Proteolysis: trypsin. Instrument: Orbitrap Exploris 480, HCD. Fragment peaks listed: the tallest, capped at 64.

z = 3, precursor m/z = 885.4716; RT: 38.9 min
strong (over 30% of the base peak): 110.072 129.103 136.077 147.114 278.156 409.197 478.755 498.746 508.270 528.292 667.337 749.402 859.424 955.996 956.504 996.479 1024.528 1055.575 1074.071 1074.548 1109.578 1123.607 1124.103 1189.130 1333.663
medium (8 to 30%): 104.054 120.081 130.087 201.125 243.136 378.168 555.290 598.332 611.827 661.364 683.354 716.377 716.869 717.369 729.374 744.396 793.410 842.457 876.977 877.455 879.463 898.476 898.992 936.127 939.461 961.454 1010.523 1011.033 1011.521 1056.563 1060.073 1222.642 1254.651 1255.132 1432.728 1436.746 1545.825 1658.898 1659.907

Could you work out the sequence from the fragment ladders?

Precursor record: m/z 885.4716 | charge 3+ | neutral mass 2653.393 Da.

y series read C-terminus first; origin at water plus a proton (19.018):
y1 147.114: +128.096 = K
y2 278.156: +131.042 = M
y3 409.197: +131.041 = M
y4 508.270: +99.073 = V
y6 744.396: +236.126 = maybe H + V; order not shown
y7 859.424: +115.028 = D
y8 996.479: +137.055 = H
y9 1109.578: +113.099 = L/I
y10 1222.642: +113.064 = L/I
y12 1436.746: +214.104 = maybe D + V; order not shown
From the last y ion to the whole peptide (MH+): 1217.65 = a gap of unknown composition

For the b series, read from the N-terminus and start from a proton (1.007):
b? 598.332: +597.325 = a gap of unknown composition
b? 729.374: +131.042 = M
b? 842.457: +113.083 = L/I
b? 956.504: +114.047 = N
b? 1055.575: +99.071 = V
b? 1333.663: +278.088 = maybe D + Y, or M + M(+15.99); order not shown
b? 1432.728: +99.065 = V
b? 1545.825: +113.097 = L/I
b? 1658.898: +113.073 = L/I

Across the two ladders, b 1055.575 to the complement of y 1436.746: 163.09 = Y
Across the two ladders, b 1333.663 to the complement of y 1436.746: 115.00 = D

Combined: <597.325>MLNVYDVLLHD<236.126>VMMK. These steps give only the mass of each gap. Read L as L or I.

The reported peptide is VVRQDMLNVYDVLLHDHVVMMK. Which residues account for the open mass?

Gap 597.325 -> VVRQD (597.323)
Gap 236.126 -> HV (236.127)
The whole peptide comes to 2653.354 Da, against 2653.393 measured.

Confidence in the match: very likely
Annotated peaks: Imm-M at 104.05, Imm-H at 110.07, y1-H2O at 129.10, y1-NH3 at 130.09, Imm-Y at 136.08, y1 at 147.11, y2 at 278.16, internal VYD at 378.17, y3 at 409.20, b8++ at 478.76, y8++ at 498.75, y4 at 508.27, b9++ at 528.29, y9++ at 555.29, b5 at 598.33, y10++ at 611.83, y11++ at 661.36, b11++ at 667.34, b12++ at 716.87, b12++ iso1 at 717.37, b6 at 729.37, y6 at 744.40, b7 at 842.46, y7 at 859.42, precursor-H2O+++ at 879.46, b15++ at 898.48, b8-NH3 at 939.46, b16++ at 956.00, b8 at 956.50, y8 at 996.48, b17++ at 1024.53, b9 at 1055.58, b18++ at 1074.07, y9 at 1109.58, b19++ at 1123.61, b19++ iso1 at 1124.10, b20++ at 1189.13, y10 at 1222.64, b21++ at 1254.65, b11 at 1333.66, b12 at 1432.73, y12 at 1436.75, b13 at 1545.83, b14 at 1658.90